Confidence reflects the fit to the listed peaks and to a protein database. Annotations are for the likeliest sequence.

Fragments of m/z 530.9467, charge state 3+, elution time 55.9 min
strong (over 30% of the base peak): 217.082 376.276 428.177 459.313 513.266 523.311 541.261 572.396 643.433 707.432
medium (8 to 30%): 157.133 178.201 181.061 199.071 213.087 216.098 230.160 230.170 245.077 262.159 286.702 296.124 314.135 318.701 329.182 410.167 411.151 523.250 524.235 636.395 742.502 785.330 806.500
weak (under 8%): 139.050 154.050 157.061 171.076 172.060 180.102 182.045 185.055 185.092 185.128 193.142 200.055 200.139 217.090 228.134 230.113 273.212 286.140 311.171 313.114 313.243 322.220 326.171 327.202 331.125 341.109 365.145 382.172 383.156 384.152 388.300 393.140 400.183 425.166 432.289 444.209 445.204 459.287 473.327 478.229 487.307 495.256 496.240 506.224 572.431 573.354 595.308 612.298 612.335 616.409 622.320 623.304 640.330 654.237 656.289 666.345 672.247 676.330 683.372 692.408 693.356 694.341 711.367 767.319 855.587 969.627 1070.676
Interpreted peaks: 376.276: y1 +K(tmt), 523.311: y2 +M(ox), 262.159: y2++, 636.395: y3 +L, 318.701: y3++, 707.432: y4 +A, 806.500: y5 +V, 245.077: b2 +DE, 672.247: b6, 785.330: b7 +L, 459.313: y2-CH4SO, 230.160: y2-CH4SO++, 572.396: y3-CH4SO, 286.702: y3-CH4SO++, 643.433: y4-CH4SO, 742.502: y5-CH4SO, 855.587: y6-CH4SO, 969.627: y7-CH4SO, 1070.676: y8-CH4SO, 654.237: b6-H2O, 767.319: b7-H2O, 217.082: a2, 314.135: a3, 311.171: internal TNL-H2O, 313.114: internal DTN-H2O, 327.202: internal NLV, 329.182: internal TNL, 331.125: internal DTN, 428.177: internal PDTN, 444.209: internal DTNL, 541.261: internal PDTNL, 640.330: internal PDTNLV, 230.170: intact tag
Assignment: DEPDTNLVALM(ox)K(tmt) (confidence 99%)
Molecular formula: C65[13C]4H116N15[15N]O24S
Bonds covered: 7 of 11
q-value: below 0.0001
Precursor neutral mass: 1589.818 Da

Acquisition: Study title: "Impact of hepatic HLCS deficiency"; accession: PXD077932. Derived from Mus musculus. The sample: run type: fraction series; material: liver; genotype: Hlcs floxed; time: 24 h fasted; tmt mix: eGFP-injected control and iCre-injected Hlcs liver knockout; fraction: 22. The proteins had been digested by trypsin. MS instrument: Orbitrap Fusion Lumos | fragmentation: HCD.